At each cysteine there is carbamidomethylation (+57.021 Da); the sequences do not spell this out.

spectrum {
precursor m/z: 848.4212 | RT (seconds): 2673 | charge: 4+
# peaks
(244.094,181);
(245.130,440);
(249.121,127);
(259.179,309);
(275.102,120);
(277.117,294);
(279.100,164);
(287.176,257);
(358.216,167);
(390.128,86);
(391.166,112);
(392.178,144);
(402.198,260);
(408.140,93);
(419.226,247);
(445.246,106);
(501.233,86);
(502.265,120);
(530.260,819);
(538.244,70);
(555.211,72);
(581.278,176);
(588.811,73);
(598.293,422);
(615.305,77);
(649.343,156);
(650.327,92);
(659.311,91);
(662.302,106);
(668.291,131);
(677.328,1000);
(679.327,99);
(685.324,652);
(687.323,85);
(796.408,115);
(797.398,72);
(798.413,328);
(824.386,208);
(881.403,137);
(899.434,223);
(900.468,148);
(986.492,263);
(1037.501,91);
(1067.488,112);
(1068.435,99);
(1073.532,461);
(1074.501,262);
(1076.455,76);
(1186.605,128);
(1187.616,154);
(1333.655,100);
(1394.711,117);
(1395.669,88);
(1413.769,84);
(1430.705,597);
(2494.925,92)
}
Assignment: [+26.0157]-LFDQFFGEGLFEYDLLPFLSSTISPYYR (90%)
Monoisotopic mass: 3389.6536 Da; Mass error: +0.6 ppm; Matched intensity: 70%; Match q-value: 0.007; Observed mass: 3389.656 Da
Fragment matches: 245.130 is internal PF | 249.121 is internal FE-CO | 259.179 is a_2 | 277.117 is internal FE | 287.176 is b_2 | 390.128 is internal EYD-H2O | 392.178 is internal YDL | 402.198 is b_3 | 408.140 is internal EYD | 445.246 is internal PFLS | 502.265 is a_4 | 530.260 is b_4 | 581.278 is y_4-NH3 | 598.293 is y_4 | 659.311 is b_5-H2O | 668.291 is y_5-NH3 | 677.328 is b_5 | 685.324 is y_5 | 798.413 is y_6 | 824.386 is b_6 | 881.403 is b_7 | 986.492 is y_8 | 1067.488 is b_9 | 1073.532 is y_9 | 1186.605 is y_10 | 1187.616 is y_10 M+1 | 1333.655 is y_11 | 1430.705 is y_12

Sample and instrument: Biological source: Mus musculus. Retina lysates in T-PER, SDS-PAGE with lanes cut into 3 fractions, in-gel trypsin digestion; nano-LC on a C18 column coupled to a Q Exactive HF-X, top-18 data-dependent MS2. Experimental condition: strain: C57BL/6J; material: retina; extract: global proteome (no glycan enrichment). Digestion: trypsin. Precursor fragmentation: HCD.